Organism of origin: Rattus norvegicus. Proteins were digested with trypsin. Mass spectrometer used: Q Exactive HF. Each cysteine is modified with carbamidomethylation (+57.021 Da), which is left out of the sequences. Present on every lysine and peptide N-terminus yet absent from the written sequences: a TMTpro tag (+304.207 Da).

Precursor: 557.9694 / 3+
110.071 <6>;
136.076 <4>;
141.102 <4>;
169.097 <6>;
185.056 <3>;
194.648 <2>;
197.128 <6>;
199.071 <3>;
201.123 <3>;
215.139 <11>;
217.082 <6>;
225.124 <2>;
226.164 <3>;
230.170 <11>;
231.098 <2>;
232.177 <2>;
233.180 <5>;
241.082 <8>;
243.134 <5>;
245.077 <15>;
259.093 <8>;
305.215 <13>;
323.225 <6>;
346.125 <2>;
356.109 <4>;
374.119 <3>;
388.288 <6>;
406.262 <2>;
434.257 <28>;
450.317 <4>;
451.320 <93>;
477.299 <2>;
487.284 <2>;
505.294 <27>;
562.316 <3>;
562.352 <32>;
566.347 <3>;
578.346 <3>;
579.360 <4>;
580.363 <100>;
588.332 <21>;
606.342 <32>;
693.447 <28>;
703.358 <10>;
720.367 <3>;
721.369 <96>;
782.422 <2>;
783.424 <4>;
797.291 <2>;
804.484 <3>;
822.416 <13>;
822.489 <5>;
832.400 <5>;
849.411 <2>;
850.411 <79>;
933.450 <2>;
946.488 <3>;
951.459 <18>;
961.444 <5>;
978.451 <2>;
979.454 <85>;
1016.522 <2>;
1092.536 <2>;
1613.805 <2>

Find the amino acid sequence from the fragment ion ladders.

The 3+ precursor at m/z 557.9694 corresponds to a neutral mass of 1670.886 Da.

y series from the C-terminal end, starting value H2O + H+ (19.018):
y1 451.320: +432.302 = K(+304.21)
y2 580.363: +129.043 = E
y3 693.447: +113.084 = L/I
y4 822.489: +129.042 = E
The whole peptide (MH+) lies 849.40 above the last y ion, matching a gap, left open

Take a proton (1.007) as the start and read the b series from the N-terminus:
b1 434.257: +433.250 = E with the terminal +304.21
b2 505.294: +71.037 = A
b3 606.342: +101.048 = T
b4 721.369: +115.027 = D
b5 850.411: +129.042 = E
b6 979.454: +129.043 = E
b7 1092.536: +113.082 = L/I
Gap from the last b ion to MH+ - H2O: 561.35 = a gap, perhaps E + K(+304.21)

EATDEELEK matches; calculated mass 1670.886 Da. The steps do not tell L from I, so the letters chosen there are not shown by the ladders.

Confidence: 99%
Peak annotations: 451.320 y1 +K; 226.164 y1++; 580.363 y2 +E; 693.447 y3 +L; 822.489 y4 +E; 434.257 b1 +E; 505.294 b2 +A; 606.342 b3 +T; 721.369 b4 +D; 850.411 b5 +E; 979.454 b6 +E; 1092.536 b7 +L; 562.352 y2-H2O; 804.484 y4-H2O; 487.284 b2-H2O; 588.332 b3-H2O; 703.358 b4-H2O; 832.400 b5-H2O; 961.444 b6-H2O; 406.262 a1; 477.299 a2; 578.346 a3; 822.416 a5; 951.459 a6; 199.071 int(TD-H2O); 215.139 int(EL-CO); 217.082 int(TD); 225.124 int(EL-H2O); 231.098 int(EE-CO); 241.082 int(EE-H2O); 243.134 int(EL); 245.077 int(DE); 259.093 int(EE); 346.125 int(TDE); 356.109 int(DEE-H2O); 374.119 int(DEE); 305.215 cleaved tag